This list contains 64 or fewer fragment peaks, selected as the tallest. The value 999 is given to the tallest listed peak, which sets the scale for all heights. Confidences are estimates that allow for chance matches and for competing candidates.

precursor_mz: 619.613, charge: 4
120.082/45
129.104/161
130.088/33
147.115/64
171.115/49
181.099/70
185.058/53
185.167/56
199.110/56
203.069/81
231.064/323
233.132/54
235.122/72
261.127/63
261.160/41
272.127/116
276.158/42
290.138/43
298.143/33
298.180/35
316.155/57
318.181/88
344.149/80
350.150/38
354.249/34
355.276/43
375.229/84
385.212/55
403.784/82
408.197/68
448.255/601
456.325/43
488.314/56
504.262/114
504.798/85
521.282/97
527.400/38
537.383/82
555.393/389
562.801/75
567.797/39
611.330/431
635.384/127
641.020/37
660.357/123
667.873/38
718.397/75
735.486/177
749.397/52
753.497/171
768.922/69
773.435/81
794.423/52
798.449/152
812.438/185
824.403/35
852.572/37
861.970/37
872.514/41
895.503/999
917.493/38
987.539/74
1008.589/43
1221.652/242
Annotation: y1-18 at 129.104 | y1-17 at 130.088 | y1 at 147.115 | y3 at 261.160 | internal STT-18 at 272.127 | internal STT at 290.138 | internal TVP at 298.180 | y4 at 318.181 | internal PHD at 350.150 | b3 at 355.276 | internal PTVS at 385.212 | b4 at 456.325 | y5 at 504.262 | a5 at 527.400 | b5-18 at 537.383 | b5 at 555.393 | y11^2+ at 562.801 | y12^2+ at 611.330 | y19^3+ at 641.020 | y7 at 660.357 | y13^2+ at 667.873 | y14^2+ at 718.397 | b7-18 at 735.486 | b7 at 753.497 | y15^2+ at 768.922 | y8 at 773.435 | y16^2+ at 812.438 | b8 at 852.572 | y17^2+ at 861.970 | y9 at 872.514 | y10 at 987.539 | y12 at 1221.652
Likeliest peptide: KLITVPTVSTTIPHDVLGVWGGGK - very high
Monoisotopic mass: 2474.3897 Da; Explained intensity: 46%; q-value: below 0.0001; Protein match: Small ribosomal subunit protein uS5 (rpsE, A0AB35FZU4); Organism: Leuconostoc gelidum; Residues the ladder does not order: K1-I3, P6-T7, G18-V19
Likely interfering peptide: DDLPYFLVEK, charge 2, m/z 619.83; its peaks: b2 at 231.064 | y2 at 276.158 | b3 at 344.149 | y3 at 375.229 | y4 at 488.314 | y5 at 635.384 | y6 at 798.449 | y7 at 895.503 | y8 at 1008.589

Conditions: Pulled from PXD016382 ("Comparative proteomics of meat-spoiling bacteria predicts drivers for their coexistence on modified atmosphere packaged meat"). Sample details: material: bacterial cells; medium: meat simulation medium; time: exponential growth phase. Enzymatic digestion was performed using trypsin. Acquisition details: instrument Q Exactive HF-X, fragmentation HCD.